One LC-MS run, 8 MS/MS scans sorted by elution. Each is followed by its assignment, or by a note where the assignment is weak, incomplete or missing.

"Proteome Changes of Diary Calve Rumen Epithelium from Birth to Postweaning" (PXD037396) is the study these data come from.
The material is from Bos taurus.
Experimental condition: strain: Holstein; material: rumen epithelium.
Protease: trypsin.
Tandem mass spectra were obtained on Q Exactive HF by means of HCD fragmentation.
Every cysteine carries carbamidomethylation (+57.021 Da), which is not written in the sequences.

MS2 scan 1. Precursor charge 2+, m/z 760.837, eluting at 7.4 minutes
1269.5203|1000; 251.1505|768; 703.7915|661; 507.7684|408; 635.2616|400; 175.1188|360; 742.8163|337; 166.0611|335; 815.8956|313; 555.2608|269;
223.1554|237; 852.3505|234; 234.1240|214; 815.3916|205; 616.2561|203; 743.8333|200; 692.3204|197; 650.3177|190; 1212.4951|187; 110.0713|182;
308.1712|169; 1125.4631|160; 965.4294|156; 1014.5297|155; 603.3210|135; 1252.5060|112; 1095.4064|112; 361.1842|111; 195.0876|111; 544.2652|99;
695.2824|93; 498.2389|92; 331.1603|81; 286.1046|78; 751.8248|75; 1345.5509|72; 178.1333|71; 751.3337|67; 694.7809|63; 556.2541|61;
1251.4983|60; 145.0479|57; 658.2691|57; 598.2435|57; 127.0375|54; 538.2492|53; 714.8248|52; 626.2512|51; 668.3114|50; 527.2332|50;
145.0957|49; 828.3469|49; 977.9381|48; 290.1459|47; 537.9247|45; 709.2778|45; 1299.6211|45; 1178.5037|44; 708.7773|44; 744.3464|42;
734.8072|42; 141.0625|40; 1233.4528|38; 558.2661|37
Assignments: 175.12 = y1, 290.15 = y2, 361.18 = y3, 498.24 = y4, 555.26 = y5, 692.32 = y6, 852.35 = y7, 965.43 = y8, 1125.46 = y9, 1212.50 = y10, 1269.52 = y11, 635.26 = y11^2+, 703.79 = y12^2+, 251.15 = b2, 308.17 = b3, 668.31 = b6, 828.35 = b7, 1345.55 = b12, 598.24 = y10-NH3^2+, 1251.50 = y11-H2O, 626.25 = y11-H2O^2+, 694.78 = y12-H2O^2+, 695.28 = y12-NH3^2+, 223.16 = a2, 751.33 = p-H2O^2+, 751.82 = p-NH3^2+, 195.09 = int(HG), 110.07 = Imm-H, 1252.51 = y11-H2O isotope
Call: LHGSCLCHGHADR as its M+1 isotope, very high, 99%
Protein match: Laminin subunit beta 3 (LAMB3, F1MMK1)

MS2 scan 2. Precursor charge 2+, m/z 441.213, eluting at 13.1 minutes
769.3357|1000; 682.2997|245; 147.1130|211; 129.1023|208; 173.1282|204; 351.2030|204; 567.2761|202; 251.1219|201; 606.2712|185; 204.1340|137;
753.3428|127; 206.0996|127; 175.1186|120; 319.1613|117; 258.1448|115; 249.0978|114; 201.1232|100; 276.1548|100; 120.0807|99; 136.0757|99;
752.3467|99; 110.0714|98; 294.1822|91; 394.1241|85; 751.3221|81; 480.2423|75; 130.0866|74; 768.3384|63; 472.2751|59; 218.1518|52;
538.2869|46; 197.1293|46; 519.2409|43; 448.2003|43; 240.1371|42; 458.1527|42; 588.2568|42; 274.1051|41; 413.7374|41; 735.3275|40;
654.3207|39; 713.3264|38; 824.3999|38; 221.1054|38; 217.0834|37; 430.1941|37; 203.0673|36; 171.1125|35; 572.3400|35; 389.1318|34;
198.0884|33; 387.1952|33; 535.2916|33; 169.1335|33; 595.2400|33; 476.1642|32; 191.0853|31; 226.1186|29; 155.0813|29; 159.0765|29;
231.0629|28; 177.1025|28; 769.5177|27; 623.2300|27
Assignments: 147.11 = y1, 276.15 = y2, 538.29 = y4, 768.34 = y6, 606.27 = b5, 735.33 = b6, 129.10 = y1-H2O, 130.09 = y1-NH3, 258.14 = y2-H2O, 751.32 = y6-NH3, 588.26 = b5-H2O, 201.12 = a2, 136.08 = Imm-Y
Call: IN(+0.98)DYVEK, high, 95%
Protein match: Alpha-1-antiproteinase (SERPINA1, P34955)

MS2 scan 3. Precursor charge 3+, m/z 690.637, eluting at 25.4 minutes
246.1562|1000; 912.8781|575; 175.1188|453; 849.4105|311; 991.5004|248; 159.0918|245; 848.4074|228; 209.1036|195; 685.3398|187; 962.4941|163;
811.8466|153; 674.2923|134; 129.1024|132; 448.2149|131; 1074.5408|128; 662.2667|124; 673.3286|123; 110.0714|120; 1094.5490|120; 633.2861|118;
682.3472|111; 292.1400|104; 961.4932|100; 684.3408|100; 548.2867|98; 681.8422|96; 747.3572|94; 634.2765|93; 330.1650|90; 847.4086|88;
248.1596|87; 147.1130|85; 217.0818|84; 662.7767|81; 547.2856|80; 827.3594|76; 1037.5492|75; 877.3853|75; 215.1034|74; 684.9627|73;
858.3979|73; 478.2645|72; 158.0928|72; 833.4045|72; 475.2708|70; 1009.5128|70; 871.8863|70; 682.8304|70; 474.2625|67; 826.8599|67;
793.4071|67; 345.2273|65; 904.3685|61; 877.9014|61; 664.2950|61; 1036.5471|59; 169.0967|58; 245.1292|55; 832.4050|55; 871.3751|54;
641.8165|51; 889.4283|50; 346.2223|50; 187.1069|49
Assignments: 175.12 = y1, 246.16 = y2, 448.21 = y4, 634.28 = y6, 747.36 = y7, 871.38 = y16^2+, 633.29 = y17^3+, 858.40 = b8, 662.27 = b12^2+, 811.85 = b15^2+, 912.88 = b17^2+, 158.09 = y1-NH3, 904.37 = b17-NH3^2+, 684.96 = p-NH3^3+
Call: GDRSEELAVNDDLADSDAR with a sodium ion in place of a proton (+21.982 Da); the site is not settled, low, 40%

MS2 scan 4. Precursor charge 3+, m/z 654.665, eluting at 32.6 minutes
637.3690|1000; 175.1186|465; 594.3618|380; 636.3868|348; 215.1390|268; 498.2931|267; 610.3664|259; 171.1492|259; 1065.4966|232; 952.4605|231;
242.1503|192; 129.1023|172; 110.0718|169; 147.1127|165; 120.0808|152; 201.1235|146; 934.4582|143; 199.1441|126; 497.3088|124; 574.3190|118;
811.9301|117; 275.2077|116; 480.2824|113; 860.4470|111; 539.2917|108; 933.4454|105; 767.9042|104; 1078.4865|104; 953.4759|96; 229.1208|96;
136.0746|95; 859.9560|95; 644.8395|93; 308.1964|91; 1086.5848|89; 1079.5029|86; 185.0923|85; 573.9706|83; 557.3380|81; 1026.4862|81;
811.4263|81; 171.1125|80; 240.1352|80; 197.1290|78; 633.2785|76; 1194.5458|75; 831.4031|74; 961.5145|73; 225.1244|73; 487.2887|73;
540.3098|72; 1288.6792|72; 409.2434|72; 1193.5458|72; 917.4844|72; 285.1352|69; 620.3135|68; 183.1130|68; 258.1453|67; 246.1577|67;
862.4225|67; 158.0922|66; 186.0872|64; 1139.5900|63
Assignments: 147.11 = y1, 275.21 = y2, 487.29 = y4, 574.32 = y5, 1086.58 = y10, 199.14 = b2, 129.10 = y1-H2O, 171.15 = a2, 120.08 = Imm-F
Call: VVAEGFDSAN(+0.98)GINISPDKK, moderate, 70% / VVAEGFDSANGIN(+0.98)ISPDKK, very low, 10%
The doubt is over which residue is modified.
Protein match: Serum paraoxonase/arylesterase 2 (PON2, Q58DS7)

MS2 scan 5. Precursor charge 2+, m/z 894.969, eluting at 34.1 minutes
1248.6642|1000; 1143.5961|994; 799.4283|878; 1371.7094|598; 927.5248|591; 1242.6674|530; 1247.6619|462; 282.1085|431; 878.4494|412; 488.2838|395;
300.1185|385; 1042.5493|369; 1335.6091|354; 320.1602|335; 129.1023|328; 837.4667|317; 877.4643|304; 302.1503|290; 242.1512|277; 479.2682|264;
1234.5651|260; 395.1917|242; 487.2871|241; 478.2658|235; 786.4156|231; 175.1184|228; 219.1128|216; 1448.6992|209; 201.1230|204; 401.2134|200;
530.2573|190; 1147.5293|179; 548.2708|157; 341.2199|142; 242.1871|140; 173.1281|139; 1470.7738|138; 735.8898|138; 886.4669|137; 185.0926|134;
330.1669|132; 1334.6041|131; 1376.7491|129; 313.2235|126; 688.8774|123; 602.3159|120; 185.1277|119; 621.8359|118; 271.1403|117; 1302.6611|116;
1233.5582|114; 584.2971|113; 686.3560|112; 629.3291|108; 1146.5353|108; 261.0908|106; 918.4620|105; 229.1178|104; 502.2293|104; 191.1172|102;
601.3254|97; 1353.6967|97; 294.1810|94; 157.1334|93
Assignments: 487.29 = y5, 602.32 = y6, 1248.66 = y12, 1376.75 = y13, 688.88 = y13^2+, 837.47 = y16^2+, 300.12 = b3, 1302.66 = b12, 1470.77 = b14, 735.89 = b14^2+, 786.42 = b15^2+, 129.10 = y1-H2O, 201.12 = y2-NH3, 584.30 = y6-H2O, 282.11 = b3-H2O, 395.19 = b4-H2O, 185.09 = a2, 886.47 = p-NH3^2+
Call: DPSLKPLSVSYN(+0.98)PATAK, high, 90%

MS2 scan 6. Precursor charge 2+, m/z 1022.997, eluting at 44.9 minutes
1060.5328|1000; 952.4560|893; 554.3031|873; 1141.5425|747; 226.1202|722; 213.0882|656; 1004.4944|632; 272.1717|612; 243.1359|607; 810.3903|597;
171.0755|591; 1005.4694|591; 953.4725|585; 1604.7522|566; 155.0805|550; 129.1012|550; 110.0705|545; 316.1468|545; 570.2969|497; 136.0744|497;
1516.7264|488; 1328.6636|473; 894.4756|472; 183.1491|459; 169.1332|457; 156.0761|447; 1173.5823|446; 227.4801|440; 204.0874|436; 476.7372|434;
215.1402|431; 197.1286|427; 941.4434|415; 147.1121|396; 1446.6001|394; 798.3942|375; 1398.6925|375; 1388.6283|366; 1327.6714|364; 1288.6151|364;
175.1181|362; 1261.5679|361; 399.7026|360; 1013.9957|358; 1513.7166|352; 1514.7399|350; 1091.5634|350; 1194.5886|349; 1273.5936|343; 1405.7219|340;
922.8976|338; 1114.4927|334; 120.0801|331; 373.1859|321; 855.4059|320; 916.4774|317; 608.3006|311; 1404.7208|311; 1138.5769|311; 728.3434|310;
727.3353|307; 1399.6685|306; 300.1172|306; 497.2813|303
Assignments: 175.12 = y1, 1060.53 = y10, 1173.58 = y11, 1288.62 = y12, 1604.75 = y15, 243.14 = b2, 1398.69 = b14, 215.14 = a2, 1014.00 = p-H2O^2+
Call: ELVVSNN(+0.98)DIGEAGVQALCR, very low, 20% / ELVVSN(+0.98)NDIGEAGVQALCR, very low, 20%
The doubt is over which residue is modified.

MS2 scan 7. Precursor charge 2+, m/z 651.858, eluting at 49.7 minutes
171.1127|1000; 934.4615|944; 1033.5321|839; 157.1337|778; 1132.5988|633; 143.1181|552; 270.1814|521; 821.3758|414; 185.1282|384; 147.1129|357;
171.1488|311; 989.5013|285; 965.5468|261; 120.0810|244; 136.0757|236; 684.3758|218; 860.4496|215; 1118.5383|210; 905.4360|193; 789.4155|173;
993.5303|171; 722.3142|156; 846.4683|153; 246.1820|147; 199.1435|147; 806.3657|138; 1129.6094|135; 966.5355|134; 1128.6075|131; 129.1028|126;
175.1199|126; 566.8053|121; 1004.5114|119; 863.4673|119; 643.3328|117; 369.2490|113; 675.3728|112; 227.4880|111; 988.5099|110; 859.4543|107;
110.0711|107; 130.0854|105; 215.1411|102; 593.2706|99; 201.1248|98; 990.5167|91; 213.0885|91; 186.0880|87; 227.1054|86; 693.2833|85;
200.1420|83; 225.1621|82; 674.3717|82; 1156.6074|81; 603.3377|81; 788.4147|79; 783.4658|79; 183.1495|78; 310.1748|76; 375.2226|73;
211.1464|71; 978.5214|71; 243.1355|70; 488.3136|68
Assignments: 147.11 = y1, 310.17 = y2, 722.31 = y5, 821.38 = y6, 934.46 = y7, 1033.53 = y8, 1132.60 = y9, 566.81 = y9^2+, 171.11 = b2, 270.18 = b3, 369.25 = b4, 846.47 = b8, 993.53 = b9, 1156.61 = b10, 129.10 = y1-H2O, 130.09 = y1-NH3, 143.12 = a2, 965.55 = a9, 1128.61 = a10, 171.15 = int(VV-CO), 199.14 = int(VV), 120.08 = Imm-F, 136.08 = Imm-Y, 1129.61 = a10 isotope
Call: AVVVLVENFYK and a sodium ion in place of a proton (+21.982 Da), position not fixed by the fragments, high, 90%
Protein match: Protein S100-A16 (S100A16, Q0VCM0)

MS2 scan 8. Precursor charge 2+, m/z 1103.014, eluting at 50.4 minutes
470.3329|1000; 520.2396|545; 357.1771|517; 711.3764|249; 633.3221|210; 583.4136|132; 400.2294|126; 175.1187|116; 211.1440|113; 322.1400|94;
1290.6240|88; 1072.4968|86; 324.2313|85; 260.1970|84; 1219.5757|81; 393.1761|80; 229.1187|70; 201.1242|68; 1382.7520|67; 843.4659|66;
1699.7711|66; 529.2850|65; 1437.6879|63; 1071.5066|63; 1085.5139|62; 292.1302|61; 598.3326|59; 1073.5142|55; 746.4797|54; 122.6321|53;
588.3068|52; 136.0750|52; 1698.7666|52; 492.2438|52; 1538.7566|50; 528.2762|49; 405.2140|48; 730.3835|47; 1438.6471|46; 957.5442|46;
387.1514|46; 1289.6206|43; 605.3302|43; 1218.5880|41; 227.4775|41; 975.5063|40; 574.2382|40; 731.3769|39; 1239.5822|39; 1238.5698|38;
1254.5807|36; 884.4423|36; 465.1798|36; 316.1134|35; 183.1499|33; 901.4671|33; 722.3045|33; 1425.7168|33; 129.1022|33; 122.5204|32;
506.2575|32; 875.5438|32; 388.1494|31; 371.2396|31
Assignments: 175.12 = y1, 371.24 = y3, 711.38 = y6, 1071.51 = y10, 1289.62 = y12, 322.14 = b3, 393.18 = b4, 506.26 = b5, 136.08 = Imm-Y, 1290.62 = y12 isotope
Call: SAYALCTFAFSTGDPNEPVR as its M+2 isotope, high, 85%
Protein match: Inosine triphosphate pyrophosphatase (ITPA, Q2KIC5)